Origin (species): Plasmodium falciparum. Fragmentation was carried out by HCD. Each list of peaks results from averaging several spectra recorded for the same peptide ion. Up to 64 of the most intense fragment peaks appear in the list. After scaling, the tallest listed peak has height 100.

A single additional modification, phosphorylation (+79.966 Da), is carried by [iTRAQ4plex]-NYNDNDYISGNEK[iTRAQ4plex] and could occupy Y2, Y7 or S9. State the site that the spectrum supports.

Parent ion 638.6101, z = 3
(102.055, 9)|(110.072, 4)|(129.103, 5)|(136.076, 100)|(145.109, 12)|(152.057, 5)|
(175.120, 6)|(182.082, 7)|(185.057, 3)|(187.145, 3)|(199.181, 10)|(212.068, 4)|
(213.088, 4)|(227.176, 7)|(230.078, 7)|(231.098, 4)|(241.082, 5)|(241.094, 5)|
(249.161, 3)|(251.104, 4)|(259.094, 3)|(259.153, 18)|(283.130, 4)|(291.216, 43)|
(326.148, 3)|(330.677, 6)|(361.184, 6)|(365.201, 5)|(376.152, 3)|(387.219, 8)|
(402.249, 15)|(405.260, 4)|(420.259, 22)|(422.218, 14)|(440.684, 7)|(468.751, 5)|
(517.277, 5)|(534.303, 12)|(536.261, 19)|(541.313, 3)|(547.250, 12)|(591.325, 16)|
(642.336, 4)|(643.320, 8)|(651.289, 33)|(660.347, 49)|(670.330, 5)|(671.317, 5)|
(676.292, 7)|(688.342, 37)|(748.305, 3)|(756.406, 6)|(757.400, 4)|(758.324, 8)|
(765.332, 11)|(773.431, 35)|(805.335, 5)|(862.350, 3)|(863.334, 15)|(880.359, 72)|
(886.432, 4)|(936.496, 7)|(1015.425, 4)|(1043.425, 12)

S9, not Y7, is consistent with y5 at 758.324 and b7 at 1043.425. The signal assigned to b3 at 536.261, b4 at 651.289 and b6 at 880.359 is compatible with S9 and not with Y2. The site of modification is S9; the peptide is [iTRAQ4plex]-NYNDNDYIS[Phospho]GNEK[iTRAQ4plex].

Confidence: firm
Identified fragments:
291.216 y1
420.259 y2
534.303 y3
591.325 y4
758.324 y5
259.153 b1
422.218 b2
536.261 b3
651.289 b4
765.332 b5
880.359 b6
1043.425 b7
402.249 y2-H2O
517.277 y3-NH3
660.347 y5-H3PO4
330.677 y5-H3PO4^2
773.431 y6-H3PO4
387.219 y6-H3PO4^2
936.496 y7-H3PO4
468.751 y7-H3PO4^2
748.305 b5-NH3
862.350 b6-H2O
863.334 b6-NH3
1015.425 a7
230.078 int. ND
102.055 immonium E
136.076 immonium Y
145.109 intact tag